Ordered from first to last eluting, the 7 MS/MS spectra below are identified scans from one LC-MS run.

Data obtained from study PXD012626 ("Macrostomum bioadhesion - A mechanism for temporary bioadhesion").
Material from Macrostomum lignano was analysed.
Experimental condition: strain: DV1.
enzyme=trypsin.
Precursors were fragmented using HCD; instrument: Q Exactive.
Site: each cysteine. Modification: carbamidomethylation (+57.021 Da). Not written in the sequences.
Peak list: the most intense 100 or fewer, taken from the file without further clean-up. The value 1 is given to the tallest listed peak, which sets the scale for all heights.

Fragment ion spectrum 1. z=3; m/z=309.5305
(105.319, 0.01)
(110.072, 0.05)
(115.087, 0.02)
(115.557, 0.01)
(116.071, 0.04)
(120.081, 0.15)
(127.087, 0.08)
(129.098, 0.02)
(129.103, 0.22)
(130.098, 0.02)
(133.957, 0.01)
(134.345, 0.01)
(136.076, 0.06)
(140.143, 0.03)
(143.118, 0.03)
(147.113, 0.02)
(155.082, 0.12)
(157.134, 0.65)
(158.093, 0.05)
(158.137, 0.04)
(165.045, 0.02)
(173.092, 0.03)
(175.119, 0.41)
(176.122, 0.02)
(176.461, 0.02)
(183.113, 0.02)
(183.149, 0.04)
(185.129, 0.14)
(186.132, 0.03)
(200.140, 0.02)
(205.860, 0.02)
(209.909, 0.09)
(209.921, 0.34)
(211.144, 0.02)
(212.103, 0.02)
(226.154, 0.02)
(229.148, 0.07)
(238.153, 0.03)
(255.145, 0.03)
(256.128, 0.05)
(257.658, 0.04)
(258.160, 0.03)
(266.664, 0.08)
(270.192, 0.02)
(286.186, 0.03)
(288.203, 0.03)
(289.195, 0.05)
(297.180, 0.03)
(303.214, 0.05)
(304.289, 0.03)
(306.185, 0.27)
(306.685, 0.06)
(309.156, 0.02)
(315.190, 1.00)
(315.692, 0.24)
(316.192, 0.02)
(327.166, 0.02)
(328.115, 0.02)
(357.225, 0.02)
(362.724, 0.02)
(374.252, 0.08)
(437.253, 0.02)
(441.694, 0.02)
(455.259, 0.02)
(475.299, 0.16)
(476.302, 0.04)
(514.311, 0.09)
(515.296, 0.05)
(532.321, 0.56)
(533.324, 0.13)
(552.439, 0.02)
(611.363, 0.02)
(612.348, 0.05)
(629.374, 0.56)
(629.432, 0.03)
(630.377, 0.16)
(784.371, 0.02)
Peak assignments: y1 +R (175.119); y2 +K (303.214); y3 +A (374.252); y4 +T (475.299); y4++ (238.153); y5 +G (532.321); y5++ (266.664); y6 +P (629.374); y6++ (315.190); b2 +IA (185.129); y1-NH3 (158.093); y2-NH3 (286.186); y3-NH3 (357.225); y4-H2O++ (229.148); y5-H2O (514.311); y5-NH3 (515.296); y5-H2O++ (257.658); y6-H2O (611.363); y6-NH3 (612.348); y6-H2O++ (306.185); y7-H2O++ (362.724); a2 (157.134); internal-PG-CO (127.087); internal-PG (155.082); internal-TA (173.092); internal-LP-CO (183.149); internal-AK (200.140); internal-LP (211.144); internal-PGT (256.128); internal-PGTA (327.166); internal-PGTAK (455.259); a2 13C (158.137); y1 13C (176.122); b2 13C (186.132); y6-H2O++ 13C (306.685); y6++ 13C (315.692); y6++ 13C2 (316.192); y4 13C (476.302); y5 13C (533.324); y6 13C (630.377)
Assignment: IALPGTAKR - confident, 99%

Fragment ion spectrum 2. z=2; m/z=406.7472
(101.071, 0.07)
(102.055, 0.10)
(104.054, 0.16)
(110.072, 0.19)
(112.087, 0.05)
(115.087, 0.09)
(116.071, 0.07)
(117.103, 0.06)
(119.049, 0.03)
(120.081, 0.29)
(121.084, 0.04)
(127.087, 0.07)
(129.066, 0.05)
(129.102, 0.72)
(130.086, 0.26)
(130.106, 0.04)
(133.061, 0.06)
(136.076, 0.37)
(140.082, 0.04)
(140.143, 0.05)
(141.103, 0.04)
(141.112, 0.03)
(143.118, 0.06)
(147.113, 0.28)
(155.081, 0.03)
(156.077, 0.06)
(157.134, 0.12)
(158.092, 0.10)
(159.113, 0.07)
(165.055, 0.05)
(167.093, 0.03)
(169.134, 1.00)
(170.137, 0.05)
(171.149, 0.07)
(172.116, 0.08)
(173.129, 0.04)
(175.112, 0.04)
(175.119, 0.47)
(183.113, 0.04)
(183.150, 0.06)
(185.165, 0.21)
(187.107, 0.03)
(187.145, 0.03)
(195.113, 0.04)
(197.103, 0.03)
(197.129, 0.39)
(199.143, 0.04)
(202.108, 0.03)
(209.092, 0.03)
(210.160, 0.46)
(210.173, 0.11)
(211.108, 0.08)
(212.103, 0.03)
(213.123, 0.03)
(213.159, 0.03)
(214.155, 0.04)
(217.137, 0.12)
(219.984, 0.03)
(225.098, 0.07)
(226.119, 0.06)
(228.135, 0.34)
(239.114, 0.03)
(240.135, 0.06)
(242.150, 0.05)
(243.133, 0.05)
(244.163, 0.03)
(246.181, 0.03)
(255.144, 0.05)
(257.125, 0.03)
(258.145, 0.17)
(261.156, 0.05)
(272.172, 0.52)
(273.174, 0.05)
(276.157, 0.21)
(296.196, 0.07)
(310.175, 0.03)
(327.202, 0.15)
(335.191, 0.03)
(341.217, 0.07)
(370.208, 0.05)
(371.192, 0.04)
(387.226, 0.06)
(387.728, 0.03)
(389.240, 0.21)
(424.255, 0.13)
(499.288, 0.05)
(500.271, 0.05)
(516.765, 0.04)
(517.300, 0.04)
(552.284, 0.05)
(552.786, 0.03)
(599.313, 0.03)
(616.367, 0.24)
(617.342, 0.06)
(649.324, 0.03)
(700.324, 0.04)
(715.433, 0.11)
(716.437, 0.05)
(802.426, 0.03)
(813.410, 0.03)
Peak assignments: y1 +K (147.113); y2 +E (276.157); y3 +I (389.240); y4 +Q (517.300); y5 +V (616.367); y6 +V (715.433); b2 +PV (197.129); b3 +V (296.196); b4 +Q (424.255); y1-H2O (129.102); y1-NH3 (130.086); y2-H2O (258.145); y4-H2O (499.288); y4-NH3 (500.271); a2 (169.134); internal-VVQ (327.202); internal-VQI (341.217); internal-QIE (371.192); immonium Q (101.071); immonium E (102.055); y1-H2O 13C (130.106); a2 13C (170.137); y6 13C (716.437)
Assignment: PVVQIEK - confident, 99%

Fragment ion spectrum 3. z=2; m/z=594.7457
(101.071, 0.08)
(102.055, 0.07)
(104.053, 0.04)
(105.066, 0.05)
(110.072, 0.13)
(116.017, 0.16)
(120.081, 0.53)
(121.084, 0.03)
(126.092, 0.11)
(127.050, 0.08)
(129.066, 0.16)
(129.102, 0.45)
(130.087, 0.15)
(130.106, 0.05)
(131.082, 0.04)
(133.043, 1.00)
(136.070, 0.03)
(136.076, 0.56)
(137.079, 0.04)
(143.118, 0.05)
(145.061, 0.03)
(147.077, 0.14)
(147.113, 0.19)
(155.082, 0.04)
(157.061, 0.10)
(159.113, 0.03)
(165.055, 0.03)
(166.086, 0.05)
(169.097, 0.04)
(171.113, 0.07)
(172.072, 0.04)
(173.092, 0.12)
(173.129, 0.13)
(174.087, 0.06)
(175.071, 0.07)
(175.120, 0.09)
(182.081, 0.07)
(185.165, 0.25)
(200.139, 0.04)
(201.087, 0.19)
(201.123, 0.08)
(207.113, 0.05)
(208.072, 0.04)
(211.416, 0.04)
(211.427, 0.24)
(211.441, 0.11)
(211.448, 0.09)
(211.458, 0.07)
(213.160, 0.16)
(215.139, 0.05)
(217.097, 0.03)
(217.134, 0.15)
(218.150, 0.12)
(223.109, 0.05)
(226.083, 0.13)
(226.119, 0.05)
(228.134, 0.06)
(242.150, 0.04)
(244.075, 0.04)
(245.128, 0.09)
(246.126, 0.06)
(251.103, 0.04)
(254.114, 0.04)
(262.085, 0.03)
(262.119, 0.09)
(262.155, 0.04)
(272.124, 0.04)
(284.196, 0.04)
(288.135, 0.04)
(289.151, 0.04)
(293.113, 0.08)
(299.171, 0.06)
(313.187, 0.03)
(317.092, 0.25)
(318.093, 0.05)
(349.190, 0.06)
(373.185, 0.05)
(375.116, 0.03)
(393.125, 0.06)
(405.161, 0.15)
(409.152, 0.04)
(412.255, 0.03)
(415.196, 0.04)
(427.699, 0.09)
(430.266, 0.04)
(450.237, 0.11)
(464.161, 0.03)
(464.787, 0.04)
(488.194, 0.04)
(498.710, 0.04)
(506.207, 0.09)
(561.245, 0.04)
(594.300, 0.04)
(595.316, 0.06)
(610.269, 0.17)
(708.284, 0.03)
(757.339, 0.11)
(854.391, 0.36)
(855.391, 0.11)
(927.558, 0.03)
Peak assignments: y1 +K (147.113); y2 +A (218.150); y3 +M (349.190); y4 +T (450.237); y5 +C (610.269); y6 +F (757.339); y7 +P (854.391); y7++ (427.699); b2 +SS (175.071); y1-H2O (129.102); y1-NH3 (130.087); y2-H2O (200.139); y2-NH3 (201.123); y8-H2O++ (498.710); b2-H2O (157.061); b3-H2O (317.092); a2 (147.077); internal-CTM-H2O (375.116); internal-CTM (393.125); internal-CPF (405.161); internal-FCT (409.152); internal-CTMA (464.161); internal-PFCT (506.207); internal-PFCTMA (708.284); immonium M (104.053); immonium F (120.081); immonium C(cam) (133.043); immonium F 13C (121.084); y1-H2O 13C (130.106); b3-H2O 13C (318.093); y7 13C (855.391)
Assignment: SSCPFCTMAK - confident, 99%

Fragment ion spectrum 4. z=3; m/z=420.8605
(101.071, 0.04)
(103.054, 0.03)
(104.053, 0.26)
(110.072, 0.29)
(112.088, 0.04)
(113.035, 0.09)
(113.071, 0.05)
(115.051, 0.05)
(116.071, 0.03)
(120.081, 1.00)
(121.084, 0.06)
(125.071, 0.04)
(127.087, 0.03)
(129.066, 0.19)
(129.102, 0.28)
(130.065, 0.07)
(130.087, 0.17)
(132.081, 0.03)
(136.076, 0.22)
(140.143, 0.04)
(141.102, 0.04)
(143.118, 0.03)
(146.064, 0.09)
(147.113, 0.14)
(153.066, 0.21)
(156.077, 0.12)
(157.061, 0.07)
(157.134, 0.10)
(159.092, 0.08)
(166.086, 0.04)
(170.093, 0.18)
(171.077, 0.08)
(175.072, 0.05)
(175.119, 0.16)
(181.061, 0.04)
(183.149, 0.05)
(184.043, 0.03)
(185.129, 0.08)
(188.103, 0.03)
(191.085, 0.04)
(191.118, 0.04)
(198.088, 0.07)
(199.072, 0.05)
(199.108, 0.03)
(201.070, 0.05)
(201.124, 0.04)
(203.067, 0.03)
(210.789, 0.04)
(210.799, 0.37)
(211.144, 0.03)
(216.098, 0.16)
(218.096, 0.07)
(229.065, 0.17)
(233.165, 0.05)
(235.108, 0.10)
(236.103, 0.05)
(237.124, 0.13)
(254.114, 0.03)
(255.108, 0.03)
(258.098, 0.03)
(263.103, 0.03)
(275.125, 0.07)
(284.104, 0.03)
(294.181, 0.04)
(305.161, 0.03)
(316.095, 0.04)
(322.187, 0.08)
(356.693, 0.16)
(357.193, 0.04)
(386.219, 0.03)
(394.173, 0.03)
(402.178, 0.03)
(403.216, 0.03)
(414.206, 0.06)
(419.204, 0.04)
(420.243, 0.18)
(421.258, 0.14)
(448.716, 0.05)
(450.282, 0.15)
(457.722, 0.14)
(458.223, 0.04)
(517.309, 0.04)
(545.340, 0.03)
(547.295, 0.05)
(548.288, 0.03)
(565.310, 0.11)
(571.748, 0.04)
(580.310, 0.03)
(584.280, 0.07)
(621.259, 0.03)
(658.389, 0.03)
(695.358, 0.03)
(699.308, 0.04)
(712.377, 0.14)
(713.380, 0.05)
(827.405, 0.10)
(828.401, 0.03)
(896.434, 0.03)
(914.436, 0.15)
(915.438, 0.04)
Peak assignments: y1 +K (147.113); y2 +F (294.181); y3 +R (450.282); y4 +D (565.310); y5 +F (712.377); y5++ (356.693); y6 +D (827.405); y6++ (414.206); y7 +S (914.436); y7++ (457.722); b2 +TN (216.098); y1-H2O (129.102); y1-NH3 (130.087); y4-H2O (547.295); y4-NH3 (548.288); y7-H2O (896.434); y7-H2O++ (448.716); y9-NH3++ (571.748); b2-H2O (198.088); b2-NH3 (199.072); a2 (188.103); internal-FDR (419.204); immonium M (104.053); immonium R-NH3 (112.088); immonium F (120.081); immonium F 13C (121.084); y5++ 13C (357.193); y7++ 13C (458.223); y5 13C (713.380); y6 13C (828.401); y7 13C (915.438)
Assignment: TNMSDFDRFK - confident, 99%

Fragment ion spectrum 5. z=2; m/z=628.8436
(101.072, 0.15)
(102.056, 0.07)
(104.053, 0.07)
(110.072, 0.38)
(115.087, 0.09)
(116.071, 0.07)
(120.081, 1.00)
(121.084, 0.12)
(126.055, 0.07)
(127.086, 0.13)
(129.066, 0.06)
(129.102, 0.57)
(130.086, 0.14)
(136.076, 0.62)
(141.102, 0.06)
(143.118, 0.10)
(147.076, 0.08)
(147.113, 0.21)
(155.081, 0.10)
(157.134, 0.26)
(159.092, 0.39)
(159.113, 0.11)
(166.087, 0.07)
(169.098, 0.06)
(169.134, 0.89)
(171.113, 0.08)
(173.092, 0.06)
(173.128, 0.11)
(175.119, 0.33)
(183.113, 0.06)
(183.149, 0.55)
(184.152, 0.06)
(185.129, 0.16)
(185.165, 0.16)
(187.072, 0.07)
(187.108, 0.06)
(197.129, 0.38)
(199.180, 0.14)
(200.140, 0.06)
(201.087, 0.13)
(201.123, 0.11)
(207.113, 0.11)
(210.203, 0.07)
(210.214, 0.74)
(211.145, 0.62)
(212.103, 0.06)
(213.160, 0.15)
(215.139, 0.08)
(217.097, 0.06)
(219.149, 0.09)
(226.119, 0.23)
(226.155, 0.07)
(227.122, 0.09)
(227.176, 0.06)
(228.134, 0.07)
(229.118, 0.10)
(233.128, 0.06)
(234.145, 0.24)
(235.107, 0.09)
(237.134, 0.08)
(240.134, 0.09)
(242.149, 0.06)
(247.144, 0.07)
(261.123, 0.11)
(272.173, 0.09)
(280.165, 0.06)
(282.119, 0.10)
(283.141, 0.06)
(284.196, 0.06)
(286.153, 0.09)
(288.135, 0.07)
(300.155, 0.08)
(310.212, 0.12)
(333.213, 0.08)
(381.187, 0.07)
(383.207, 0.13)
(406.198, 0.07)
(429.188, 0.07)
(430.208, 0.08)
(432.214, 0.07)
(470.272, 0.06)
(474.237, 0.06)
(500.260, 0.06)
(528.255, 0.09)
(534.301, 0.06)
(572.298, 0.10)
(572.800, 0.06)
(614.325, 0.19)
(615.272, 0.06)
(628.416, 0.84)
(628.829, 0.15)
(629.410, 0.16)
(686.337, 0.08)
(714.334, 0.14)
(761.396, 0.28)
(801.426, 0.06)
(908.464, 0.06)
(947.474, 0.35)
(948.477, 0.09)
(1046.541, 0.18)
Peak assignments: y1 +K (147.113); y2 +S (234.145); y3 +V (333.213); y4 +H (470.272); y6 +GS (614.325); y7 +F (761.396); y8 +W (947.474); y8++ (474.237); y9 +V (1046.541); y10++ +P (572.298); b2 +LP (211.145); b3 +V (310.212); y1-H2O (129.102); y1-NH3 (130.086); a2 (183.149); internal-GSH (282.119); internal-GSHV (381.187); internal-PVW (383.207); internal-FGSH (429.188); immonium H (110.072); immonium F (120.081); immonium W (159.092); immonium F 13C (121.084); a2 13C (184.152); y10++ 13C (572.800); y8 13C (948.477)
Assignment: LPVWFGSHVSK - confident, 99%

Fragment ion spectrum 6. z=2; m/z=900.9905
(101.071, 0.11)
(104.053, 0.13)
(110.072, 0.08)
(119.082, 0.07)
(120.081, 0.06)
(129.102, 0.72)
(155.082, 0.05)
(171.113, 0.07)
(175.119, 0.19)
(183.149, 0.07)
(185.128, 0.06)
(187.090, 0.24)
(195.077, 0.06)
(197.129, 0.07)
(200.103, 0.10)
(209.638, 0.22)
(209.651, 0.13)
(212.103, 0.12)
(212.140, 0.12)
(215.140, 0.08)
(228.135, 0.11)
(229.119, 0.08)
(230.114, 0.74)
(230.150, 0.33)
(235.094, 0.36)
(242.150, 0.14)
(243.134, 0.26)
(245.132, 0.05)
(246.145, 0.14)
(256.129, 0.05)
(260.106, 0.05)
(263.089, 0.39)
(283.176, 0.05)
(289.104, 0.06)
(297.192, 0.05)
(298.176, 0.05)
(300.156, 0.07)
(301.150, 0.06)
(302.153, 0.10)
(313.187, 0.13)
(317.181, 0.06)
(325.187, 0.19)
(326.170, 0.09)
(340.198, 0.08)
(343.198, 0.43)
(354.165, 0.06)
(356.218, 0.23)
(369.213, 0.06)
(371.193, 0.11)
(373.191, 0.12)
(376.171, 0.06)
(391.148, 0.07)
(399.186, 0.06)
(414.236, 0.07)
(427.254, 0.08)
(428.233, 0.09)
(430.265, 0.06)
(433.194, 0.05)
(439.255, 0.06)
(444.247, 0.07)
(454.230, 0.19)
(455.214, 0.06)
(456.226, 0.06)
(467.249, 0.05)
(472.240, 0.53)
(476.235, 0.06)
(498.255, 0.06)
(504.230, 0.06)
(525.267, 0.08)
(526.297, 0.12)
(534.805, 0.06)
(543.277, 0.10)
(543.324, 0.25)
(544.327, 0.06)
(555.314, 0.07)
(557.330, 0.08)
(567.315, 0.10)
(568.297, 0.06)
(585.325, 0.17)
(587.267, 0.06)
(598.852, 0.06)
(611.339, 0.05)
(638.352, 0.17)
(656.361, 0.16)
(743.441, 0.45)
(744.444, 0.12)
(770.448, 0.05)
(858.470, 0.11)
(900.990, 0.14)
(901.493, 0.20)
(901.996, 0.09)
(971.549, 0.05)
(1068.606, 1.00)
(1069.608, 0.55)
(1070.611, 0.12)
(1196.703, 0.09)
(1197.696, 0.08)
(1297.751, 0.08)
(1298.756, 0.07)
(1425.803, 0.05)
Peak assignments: y1 +R (175.119); y5 (543.324); y7 +SL (743.441); y8 +D (858.470); y9 +I (971.549); y10 +P (1068.606); y10++ (534.805); y11 +K (1196.703); y11++ (598.852); y12 +T (1297.751); y14 +GA (1425.803); b2 +MM (263.089); b3 +L (376.171); b4 +G (433.194); b5 +A (504.230); y5-NH3 (526.297); b6-H2O (587.267); a2 (235.094); a5 (476.235); prec++ (900.990); internal-GAT-H2O (212.103); internal-GAT (230.114); internal-LGA (242.150); internal-PGT (256.129); internal-SLP (298.176); internal-MLG (302.153); internal-PID (326.170); internal-LGAT (343.198); internal-LPGT (369.213); internal-MLGA (373.191); immonium M (104.053); y5 13C (544.327); y7 13C (744.444); prec++ 13C (901.493); prec++ 13C2 (901.996); y10 13C (1069.608); y10 13C2 (1070.611); y11 13C (1197.696); y12 13C (1298.756)
Assignment: MMLGATKPIDSLPGTIR - confident, 99%

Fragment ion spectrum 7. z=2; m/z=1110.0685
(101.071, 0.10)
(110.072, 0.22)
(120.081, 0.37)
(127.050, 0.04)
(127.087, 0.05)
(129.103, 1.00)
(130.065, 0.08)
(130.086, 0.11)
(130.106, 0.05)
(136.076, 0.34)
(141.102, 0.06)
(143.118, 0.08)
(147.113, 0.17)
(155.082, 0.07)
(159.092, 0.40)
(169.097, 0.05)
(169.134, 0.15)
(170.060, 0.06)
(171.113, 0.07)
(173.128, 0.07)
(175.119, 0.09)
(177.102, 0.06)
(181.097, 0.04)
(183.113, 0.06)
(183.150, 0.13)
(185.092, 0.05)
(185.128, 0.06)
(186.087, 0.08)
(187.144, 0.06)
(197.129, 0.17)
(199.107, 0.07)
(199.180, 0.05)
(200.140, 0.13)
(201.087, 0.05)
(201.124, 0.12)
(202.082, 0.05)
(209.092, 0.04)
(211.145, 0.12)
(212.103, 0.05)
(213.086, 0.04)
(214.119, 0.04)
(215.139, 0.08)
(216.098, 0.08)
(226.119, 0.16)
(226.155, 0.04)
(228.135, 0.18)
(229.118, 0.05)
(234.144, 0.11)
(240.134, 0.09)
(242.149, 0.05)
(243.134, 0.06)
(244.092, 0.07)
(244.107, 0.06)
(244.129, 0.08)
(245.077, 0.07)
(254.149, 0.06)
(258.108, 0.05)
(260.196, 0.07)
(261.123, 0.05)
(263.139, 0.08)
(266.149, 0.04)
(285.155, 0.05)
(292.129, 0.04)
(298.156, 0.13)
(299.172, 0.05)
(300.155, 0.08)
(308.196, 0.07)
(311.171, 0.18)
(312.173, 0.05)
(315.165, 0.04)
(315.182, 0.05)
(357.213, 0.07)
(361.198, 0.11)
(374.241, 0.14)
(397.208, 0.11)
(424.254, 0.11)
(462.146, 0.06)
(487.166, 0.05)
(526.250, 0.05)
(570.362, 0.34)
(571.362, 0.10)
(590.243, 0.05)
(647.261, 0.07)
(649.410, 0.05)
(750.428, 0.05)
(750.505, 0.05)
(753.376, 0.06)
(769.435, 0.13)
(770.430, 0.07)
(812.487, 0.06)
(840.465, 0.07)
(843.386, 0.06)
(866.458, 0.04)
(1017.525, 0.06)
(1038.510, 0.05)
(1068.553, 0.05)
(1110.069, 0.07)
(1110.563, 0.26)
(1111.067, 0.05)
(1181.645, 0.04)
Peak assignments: y1 +K (147.113); y2 +S (234.144); y3 +Y (397.208); y4 +E (526.250); y6 +LN (753.376); y7 +L (866.458); y9 +TT (1068.553); y10 +L (1181.645); b2 +WK (315.182); b8 (1038.510); y1-H2O (129.103); y1-NH3 (130.086); b2-NH3 (298.156); prec++ (1110.069); internal-KEG (315.165); internal-DKL (357.213); immonium F (120.081); immonium Y (136.076); immonium W (159.092); y1-H2O 13C (130.106)
Assignment: WKEGFFDKLTTLLNEYSK - confident, 99%